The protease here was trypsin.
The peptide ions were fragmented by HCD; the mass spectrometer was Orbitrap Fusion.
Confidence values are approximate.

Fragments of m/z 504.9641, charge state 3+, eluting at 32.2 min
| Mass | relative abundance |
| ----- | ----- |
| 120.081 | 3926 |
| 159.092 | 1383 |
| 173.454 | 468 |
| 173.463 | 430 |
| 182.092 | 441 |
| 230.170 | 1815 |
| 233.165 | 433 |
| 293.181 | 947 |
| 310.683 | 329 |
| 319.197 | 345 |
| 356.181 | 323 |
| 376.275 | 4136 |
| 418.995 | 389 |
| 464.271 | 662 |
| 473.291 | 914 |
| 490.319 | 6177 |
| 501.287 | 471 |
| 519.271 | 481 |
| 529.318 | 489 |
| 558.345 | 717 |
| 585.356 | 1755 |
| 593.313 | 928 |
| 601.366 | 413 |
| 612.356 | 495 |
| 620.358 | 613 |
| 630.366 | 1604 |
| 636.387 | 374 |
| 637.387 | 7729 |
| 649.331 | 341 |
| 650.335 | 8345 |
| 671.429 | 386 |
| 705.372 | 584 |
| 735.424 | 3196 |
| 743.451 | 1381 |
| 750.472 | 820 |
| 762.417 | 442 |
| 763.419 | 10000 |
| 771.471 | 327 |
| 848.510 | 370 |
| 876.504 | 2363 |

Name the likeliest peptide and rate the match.
(tmt)-SFEGLIFNK(tmt), probability 0.99

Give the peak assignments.
mz,ion
376.275,y1
490.319,y2
637.387,y3
319.197,y3++
750.472,y4
464.271,b2
593.313,b3
650.335,b4
763.419,b5
876.504,b6
473.291,y2-NH3
620.358,y3-NH3
310.683,y3-NH3++
735.424,a5
848.510,a6
120.081,imm(F)
230.170,whole tag

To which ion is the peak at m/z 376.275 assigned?
Peak m/z 376.275 -> y1: the last residue (K), charge 1+.